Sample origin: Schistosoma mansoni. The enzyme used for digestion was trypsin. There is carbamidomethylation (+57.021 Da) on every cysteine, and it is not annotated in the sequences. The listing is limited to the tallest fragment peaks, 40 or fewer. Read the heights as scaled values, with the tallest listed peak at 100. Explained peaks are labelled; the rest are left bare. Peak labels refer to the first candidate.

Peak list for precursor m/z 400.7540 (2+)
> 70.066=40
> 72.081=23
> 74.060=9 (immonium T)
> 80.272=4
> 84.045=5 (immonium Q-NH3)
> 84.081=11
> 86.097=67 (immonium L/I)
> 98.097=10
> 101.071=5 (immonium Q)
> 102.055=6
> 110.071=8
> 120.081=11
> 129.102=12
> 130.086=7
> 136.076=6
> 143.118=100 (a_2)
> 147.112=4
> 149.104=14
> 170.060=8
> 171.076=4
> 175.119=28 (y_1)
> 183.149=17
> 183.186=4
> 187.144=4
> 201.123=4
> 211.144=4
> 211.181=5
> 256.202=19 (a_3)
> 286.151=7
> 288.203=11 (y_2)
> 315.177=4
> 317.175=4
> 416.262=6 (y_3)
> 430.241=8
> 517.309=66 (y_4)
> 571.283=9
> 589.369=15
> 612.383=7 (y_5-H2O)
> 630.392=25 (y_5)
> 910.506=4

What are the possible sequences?
LGLTQLR (firm)